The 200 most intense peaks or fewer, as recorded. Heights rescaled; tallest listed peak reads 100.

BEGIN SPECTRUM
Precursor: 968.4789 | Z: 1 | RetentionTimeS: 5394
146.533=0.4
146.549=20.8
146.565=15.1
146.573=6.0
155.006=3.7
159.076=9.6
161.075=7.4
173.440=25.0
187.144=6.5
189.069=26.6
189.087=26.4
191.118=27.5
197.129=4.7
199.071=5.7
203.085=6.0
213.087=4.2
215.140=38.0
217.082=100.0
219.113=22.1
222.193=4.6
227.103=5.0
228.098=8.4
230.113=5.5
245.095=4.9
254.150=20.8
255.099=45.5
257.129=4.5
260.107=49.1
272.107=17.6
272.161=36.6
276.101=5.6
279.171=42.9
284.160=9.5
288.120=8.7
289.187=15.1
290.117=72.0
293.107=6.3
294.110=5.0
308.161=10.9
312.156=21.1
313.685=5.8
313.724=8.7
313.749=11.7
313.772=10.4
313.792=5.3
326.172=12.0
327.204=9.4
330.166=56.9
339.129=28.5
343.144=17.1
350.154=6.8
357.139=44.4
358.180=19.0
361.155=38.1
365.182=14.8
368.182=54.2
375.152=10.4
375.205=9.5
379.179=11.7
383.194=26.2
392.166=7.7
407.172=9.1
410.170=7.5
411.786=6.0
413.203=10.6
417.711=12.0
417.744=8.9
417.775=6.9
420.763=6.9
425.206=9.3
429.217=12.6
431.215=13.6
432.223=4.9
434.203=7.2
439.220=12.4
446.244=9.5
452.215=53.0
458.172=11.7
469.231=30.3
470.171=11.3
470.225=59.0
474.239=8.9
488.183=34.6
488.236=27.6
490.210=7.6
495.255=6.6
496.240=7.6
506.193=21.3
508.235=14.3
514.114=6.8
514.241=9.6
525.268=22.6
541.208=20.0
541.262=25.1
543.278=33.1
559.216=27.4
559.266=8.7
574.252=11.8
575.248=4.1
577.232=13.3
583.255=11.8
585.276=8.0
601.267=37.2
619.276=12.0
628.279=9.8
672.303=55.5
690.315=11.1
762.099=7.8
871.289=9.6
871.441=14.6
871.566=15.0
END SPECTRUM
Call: SELTGMAFI (confidence 0.99)
Formula: C43H69N9O14S; Calculated mass: 967.4685 Da; Share of listed intensity explained: 36%; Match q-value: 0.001; Protein's organism: Homo sapiens; Order not shown by the fragments: S1-E2, F8-I9
Fragment assignments:
- b2, 217.082
- int TGM, 290.117
- b5-H2O, 470.225
- b3, 330.166
- b7-H2O, 672.303
- int GMA, 260.107
- y2, 279.171
- int TGMA, 361.155
- b6-H2O, 601.267
- int LTG, 272.161
- b5, 488.236
- a2, 189.087
- int LTG-H2O, 254.150
- int TGM-H2O, 272.107
- b4, 431.215
- b6, 619.276
- b7, 690.315
- b4-H2O, 413.203
- int GMAF, 407.172
- int MAF, 350.154
- b4 isotope, 432.223

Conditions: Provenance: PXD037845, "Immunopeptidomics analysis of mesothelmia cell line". Biological source: Homo sapiens. Digestion protocol: none (no protease). The mass spectrometer was Orbitrap Fusion.